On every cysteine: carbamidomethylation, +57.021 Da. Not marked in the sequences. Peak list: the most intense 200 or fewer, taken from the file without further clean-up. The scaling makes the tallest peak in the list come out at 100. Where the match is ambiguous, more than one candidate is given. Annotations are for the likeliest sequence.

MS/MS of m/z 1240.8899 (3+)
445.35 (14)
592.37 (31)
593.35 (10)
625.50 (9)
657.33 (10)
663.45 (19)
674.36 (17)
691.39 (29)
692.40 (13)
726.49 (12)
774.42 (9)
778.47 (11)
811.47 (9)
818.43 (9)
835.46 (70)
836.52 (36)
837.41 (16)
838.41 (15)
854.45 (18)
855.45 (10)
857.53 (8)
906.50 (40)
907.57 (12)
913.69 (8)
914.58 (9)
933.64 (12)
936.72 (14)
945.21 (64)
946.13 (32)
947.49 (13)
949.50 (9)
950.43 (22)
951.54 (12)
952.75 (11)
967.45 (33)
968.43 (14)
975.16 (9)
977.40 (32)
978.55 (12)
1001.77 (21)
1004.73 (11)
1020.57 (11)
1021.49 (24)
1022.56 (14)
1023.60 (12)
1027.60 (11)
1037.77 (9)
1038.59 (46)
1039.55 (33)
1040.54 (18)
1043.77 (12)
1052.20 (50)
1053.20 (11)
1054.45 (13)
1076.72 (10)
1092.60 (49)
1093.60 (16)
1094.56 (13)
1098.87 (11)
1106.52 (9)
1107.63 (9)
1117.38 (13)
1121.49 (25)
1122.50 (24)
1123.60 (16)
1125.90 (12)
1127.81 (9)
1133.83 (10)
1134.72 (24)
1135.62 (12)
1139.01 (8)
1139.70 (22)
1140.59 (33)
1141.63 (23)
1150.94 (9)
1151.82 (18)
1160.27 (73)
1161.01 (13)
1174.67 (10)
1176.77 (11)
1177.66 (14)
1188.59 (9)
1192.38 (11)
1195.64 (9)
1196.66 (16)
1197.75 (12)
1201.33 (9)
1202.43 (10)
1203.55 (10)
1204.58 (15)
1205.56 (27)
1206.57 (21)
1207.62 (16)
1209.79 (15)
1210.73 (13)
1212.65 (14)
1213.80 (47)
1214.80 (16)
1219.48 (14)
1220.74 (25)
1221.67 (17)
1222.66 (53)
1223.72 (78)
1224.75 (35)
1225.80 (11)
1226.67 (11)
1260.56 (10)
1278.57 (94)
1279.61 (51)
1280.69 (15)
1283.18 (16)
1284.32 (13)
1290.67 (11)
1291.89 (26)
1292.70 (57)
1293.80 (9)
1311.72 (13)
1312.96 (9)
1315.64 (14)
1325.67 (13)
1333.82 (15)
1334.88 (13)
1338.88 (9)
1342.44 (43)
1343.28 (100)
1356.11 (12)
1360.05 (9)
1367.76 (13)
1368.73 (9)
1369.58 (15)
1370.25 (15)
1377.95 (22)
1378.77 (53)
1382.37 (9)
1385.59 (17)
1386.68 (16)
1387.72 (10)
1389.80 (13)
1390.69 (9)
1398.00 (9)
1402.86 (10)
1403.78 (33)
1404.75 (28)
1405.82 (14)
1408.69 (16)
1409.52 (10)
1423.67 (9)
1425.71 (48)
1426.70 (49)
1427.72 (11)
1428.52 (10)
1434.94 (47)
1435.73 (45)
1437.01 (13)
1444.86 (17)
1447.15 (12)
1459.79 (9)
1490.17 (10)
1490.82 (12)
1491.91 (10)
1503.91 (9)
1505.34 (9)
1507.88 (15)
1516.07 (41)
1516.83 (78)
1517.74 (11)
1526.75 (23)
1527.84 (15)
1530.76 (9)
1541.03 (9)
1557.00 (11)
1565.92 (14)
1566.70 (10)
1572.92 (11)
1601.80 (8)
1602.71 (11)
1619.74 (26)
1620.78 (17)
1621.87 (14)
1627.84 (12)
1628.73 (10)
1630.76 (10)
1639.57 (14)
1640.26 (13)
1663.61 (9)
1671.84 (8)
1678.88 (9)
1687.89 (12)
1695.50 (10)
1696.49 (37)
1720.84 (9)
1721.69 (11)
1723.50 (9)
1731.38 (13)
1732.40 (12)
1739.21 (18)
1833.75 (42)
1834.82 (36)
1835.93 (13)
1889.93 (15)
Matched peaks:
* 445.35 = y4
* 592.37 = y5
* 663.45 = y6
* 778.47 = y7
* 835.46 = y8
* 906.50 = y9
* 1291.89 = y24++
* 1342.44 = y25++
* 1516.07 = y28++
* 691.39 = b6
* 854.45 = b7
* 967.45 = b8
* 1038.59 = b9
* 1139.70 = b10
* 1403.78 = b12
* 1490.82 = b13
* 1619.74 = b14
* 1720.84 = b15
* 1833.75 = b16
* 1140.59 = b20++
* 1695.50 = b31++
* 1222.66 = b11-H2O
* 593.35 = y5 isotope
* 692.40 = b6 isotope
* 836.52 = y8 isotope
* 855.45 = b7 isotope
* 907.57 = y9 isotope
* 968.43 = b8 isotope
* 1404.75 = b12 isotope
* 1491.91 = b13 isotope
* 1620.78 = b14 isotope
* 1834.82 = b16 isotope
Possible sequences: {"YDANNIYLATTYSETLN[Ammonia-loss]M[Oxidation]TTFGEDSAGDAFIANK": "very low"}

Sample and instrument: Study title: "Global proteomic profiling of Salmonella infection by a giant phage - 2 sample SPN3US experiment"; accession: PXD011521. Enzymatic digestion was performed using trypsin. The instrument was LTQ Orbitrap Velos. MS2 resolution: low (0.5 m/z tolerance).